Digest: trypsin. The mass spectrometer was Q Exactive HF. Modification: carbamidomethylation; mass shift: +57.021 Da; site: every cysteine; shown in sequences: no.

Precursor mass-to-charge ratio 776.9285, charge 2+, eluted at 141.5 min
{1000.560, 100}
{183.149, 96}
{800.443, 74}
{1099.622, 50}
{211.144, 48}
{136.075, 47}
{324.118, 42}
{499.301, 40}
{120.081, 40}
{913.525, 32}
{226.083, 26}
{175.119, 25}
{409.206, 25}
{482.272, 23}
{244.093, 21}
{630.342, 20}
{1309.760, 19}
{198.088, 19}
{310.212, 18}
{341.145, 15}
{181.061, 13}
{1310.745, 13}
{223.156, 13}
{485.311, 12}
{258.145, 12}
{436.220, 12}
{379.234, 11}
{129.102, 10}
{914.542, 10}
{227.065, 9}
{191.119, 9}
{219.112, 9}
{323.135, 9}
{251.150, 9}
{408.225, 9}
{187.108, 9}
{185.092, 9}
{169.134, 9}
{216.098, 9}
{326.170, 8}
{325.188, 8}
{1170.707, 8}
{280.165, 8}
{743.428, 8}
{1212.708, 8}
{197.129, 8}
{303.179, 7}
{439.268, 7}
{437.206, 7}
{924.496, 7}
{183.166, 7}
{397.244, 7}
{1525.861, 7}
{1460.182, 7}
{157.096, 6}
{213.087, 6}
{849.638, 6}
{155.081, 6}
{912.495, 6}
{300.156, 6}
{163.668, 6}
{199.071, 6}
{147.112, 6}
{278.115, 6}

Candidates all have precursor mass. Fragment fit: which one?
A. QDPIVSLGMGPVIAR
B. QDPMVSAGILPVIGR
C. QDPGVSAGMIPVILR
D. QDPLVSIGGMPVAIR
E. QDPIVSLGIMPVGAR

E - QDPIVSLGIMPVGAR. Matching b and y ions: 10 for A, 5 for B, 5 for C, 10 for D and 13 for E.

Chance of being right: 0.99
Ions assigned: y1 +R = 175.12 | y3 +GA = 303.18 | y5 +PV = 499.30 | y6 +M = 630.34 | y7 +I = 743.43 | y8 +G = 800.44 | y9 +L = 913.53 | y10 +S = 1000.56 | y11 +V = 1099.62 | y12 +I = 1212.71 | y13 +P = 1309.76 | b2 +QD = 244.09 | b3 +P = 341.15 | y5-NH3 = 482.27 | b2-H2O = 226.08 | b2-NH3 = 227.07 | b3-H2O = 323.14 | b3-NH3 = 324.12 | b4-H2O = 436.22 | b4-NH3 = 437.21 | a2 = 216.10 | internal-VG-CO = 129.10 | internal-VG = 157.10 | internal-PV-CO = 169.13 | internal-PI-CO = 183.15 | internal-DP-CO = 185.09 | internal-VS = 187.11 | internal-PV = 197.13 | internal-PI = 211.14 | internal-DP = 213.09 | internal-SLG = 258.15 | internal-PIV = 310.21 | internal-PVGA = 325.19 | internal-DPI = 326.17 | internal-PIVS = 397.24